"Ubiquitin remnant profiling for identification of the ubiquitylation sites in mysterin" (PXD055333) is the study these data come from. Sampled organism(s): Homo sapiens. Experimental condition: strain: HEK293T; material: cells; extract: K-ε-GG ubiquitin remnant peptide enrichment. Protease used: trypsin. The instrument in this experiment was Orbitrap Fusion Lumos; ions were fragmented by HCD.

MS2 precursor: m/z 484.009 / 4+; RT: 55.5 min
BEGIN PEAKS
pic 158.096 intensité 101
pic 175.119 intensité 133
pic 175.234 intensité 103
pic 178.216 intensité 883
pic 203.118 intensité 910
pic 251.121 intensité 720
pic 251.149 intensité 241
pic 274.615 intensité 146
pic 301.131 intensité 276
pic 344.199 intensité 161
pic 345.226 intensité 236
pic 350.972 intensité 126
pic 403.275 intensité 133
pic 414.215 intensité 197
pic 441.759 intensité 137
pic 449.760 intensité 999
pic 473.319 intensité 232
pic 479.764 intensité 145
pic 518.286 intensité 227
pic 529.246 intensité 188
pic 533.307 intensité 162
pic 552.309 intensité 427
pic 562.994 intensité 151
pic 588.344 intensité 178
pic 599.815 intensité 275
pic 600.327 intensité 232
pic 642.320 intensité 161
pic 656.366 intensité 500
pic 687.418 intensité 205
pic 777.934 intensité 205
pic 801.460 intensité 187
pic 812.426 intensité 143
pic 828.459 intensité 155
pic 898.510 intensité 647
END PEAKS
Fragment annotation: 175.119 [y1], 345.226 [y3], 473.319 [y4], 588.344 [y5], 687.418 [y6], 801.460 [y7], 898.510 [y8], 449.760 [y8++], 518.286 [y9++], 599.815 [y10++], 656.366 [y11++], 552.309 [y13+++], 251.121 [a2], 301.131 [int(YH)], 414.215 [int(IYH)]
Sequence: FMTK(gg)IYHPNVDKLGR [0.99]
Chemical formula: C87H137N25O23S
Explained intensity: 55%
Protein: Ubiquitin-conjugating enzyme E2 N (UBE2N, P61088)
Residues: 71-85
Precursor neutral mass: 1932.007 Da
Residues whose order the peaks leave open: F1-M2, T3-K4, L13-G14